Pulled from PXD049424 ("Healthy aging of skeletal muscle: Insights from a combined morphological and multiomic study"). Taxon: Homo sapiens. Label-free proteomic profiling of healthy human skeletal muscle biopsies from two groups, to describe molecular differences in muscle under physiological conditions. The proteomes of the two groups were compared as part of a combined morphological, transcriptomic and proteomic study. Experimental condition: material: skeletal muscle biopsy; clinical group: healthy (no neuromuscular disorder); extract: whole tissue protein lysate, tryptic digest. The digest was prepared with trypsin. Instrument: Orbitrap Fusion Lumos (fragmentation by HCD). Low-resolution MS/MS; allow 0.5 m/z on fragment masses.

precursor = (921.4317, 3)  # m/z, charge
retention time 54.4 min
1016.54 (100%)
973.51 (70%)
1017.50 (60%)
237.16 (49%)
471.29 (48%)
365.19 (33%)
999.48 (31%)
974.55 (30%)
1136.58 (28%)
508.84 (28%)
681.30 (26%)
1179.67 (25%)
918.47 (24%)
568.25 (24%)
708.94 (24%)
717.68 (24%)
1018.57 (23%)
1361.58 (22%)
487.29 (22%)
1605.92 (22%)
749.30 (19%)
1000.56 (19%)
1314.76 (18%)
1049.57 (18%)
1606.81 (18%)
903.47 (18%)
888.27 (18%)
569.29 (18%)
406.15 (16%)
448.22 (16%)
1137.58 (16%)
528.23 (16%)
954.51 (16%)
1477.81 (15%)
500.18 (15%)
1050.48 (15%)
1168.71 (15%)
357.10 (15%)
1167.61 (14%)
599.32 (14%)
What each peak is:
y3 +MQK 406.15
y6 +ADR[+0.9840] 749.30
y9 +PGI 1016.54
y9^2+ 508.84
y10 +Y 1179.67
y12^3+ +TM 471.29
b3 +KDL 357.10
b8 918.47
b9 +M 1049.57
b10 +S 1136.58
y9-NH3 999.48
y9-NH3 iso1 1000.56
y9 iso1 1017.50
b9 iso1 1050.48
b10 iso1 1137.58
Best match: KDLYANNVMSGGTTMYPGIADR[+0.9840]MQK (very low, 30%); else KDLYANNVMSGGTTMYPGIADRMQ[+0.9840]K (very low, 5%)
Positional isomers that this scan does not fully resolve.
Neutral mass: 2761.273 Da